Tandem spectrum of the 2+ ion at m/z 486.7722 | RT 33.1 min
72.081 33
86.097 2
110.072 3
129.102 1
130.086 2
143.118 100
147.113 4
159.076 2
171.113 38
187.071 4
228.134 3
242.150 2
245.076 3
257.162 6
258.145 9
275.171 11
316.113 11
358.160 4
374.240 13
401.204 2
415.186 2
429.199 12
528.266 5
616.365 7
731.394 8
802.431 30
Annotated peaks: 72.081 imm V, 86.097 imm L/I, 129.102 y(1)-H2O, 130.086 y(1)-NH3, 143.118 a(2), 147.113 y(1), 159.076 int AD-CO, 171.113 b(2), 187.071 int AD, 228.134 int VQ, 242.150 b(3), 245.076 int DE, 257.162 y(2)-H2O, 258.145 y(2)-NH3, 275.171 y(2), 316.113 int ADE, 358.160 int DEI, 374.240 y(3), 429.199 int ADEI, 616.365 y(5), 731.394 y(6), 802.431 y(7)
Assignment: AVADEIVQK
Confidence: 99%
Modifications: none; Formula: C42H73N11O15; Error: +1.1 ppm; Share of listed intensity explained: 96%; Backbone bonds with an ion: 6 of 8; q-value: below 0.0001; Source protein: Elongation factor G (fusA, A0A4Y4B0X9); Residues: 692-700; Order not shown by the fragments: A1-V2, E5-I6

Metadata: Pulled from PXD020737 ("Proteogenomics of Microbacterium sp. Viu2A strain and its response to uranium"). Sample organism: Microbacterium sp. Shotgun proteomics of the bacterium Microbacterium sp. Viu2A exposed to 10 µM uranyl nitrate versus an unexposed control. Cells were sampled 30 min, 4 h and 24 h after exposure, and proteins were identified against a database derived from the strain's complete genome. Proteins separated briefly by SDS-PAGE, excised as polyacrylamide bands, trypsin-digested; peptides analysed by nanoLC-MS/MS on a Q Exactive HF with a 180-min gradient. The proteins had been digested by trypsin. Acquired on Q Exactive HF.